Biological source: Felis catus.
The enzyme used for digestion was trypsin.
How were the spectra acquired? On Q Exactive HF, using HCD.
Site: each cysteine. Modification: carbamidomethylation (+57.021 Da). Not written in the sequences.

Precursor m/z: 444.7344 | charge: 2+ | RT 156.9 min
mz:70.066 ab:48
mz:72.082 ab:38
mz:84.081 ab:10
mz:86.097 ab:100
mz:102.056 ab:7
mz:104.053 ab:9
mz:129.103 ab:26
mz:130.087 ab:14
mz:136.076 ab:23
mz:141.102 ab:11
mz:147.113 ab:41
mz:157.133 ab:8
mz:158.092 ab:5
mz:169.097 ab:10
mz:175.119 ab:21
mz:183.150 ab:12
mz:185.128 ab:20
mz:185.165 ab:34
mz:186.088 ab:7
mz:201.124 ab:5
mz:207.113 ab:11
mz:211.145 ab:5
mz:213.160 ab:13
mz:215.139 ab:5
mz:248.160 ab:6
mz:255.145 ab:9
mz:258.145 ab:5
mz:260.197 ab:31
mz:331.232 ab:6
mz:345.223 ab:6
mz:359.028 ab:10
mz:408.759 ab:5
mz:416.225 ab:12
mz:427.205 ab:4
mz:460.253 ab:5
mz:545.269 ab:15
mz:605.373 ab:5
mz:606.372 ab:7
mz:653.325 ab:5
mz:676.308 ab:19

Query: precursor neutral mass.
Subtract 1.00728 from the m/z and multiply the result by 2: 887.454 Da.

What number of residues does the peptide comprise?
Number of residues: 8.

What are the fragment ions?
{"175.12": "y(1)+", "416.23": "y(4)+", "545.27": "y(5)+", "676.31": "y(6)+", "213.16": "b(2)+", "158.09": "y(1)-NH3+", "255.15": "y(2)-NH3+", "185.17": "a(2)+", "70.07": "imm P", "72.08": "imm V", "86.10": "imm L/I", "102.06": "imm E", "104.05": "imm M"}

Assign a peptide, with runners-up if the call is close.
VLMEGSPR, confident, 99%

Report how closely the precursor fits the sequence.
We calculate m/z 444.7340, so the error is +0.9 ppm.

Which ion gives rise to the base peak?
What appears at m/z 86.097 is imm L/I, namely the immonium ion of leucine or isoleucine.

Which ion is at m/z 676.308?
At m/z 676.308: y(6)+, corresponding to the last 6 residues (MEGSPR), charge 1+.